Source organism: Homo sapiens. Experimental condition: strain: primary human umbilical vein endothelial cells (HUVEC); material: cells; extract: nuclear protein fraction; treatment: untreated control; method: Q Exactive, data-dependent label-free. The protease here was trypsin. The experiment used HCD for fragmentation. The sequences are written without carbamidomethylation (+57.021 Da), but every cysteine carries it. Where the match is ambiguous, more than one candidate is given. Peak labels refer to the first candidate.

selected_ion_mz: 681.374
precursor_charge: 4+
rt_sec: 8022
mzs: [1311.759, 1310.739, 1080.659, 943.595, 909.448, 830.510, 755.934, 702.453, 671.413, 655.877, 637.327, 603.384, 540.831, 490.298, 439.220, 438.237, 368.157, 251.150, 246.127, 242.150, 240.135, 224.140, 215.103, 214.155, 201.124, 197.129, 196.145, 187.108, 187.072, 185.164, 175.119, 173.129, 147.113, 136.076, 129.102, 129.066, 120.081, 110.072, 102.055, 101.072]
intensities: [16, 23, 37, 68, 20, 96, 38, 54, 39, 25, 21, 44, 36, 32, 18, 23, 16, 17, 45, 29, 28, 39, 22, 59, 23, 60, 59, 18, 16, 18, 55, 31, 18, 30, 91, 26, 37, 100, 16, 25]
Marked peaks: 175.12 [y1 +R] | 490.30 [y4 +TTL] | 603.38 [y5 +I] | 702.45 [y6 +V] | 830.51 [y7 +Q] | 943.60 [y8 +L] | 1080.66 [y9 +H] | 540.83 [y9++] | 1310.74 [y11 +TE] | 655.88 [y11++] | 755.93 [y13++ +SI] | 242.15 [b2 +QL] | 224.14 [b2-H2O] | 438.24 [b4-H2O] | 439.22 [b4-NH3] | 637.33 [b6-H2O] | 101.07 [a1] | 214.16 [a2] | 173.13 [int(SI-CO)] | 187.07 [int(DA)] | 187.11 [int(SV)] | 201.12 [int(SI)] | 215.10 [int(VD)] | 251.15 [int(HL)] | 368.16 [int(TEH)] | 102.06 [immonium E] | 110.07 [immonium H]
ID: QLVDAQKENSVSITEHLQVITTLR (0.90)
Formula: C117H200N34O40; Cleavages seen: 10 of 23; Source protein: Ankycorbin (RAI14, Q9P0K7); Species: Homo sapiens; Residues whose order the peaks leave open: Q1-L2, V3-V11, S12-I13, T14-E15, T21-L23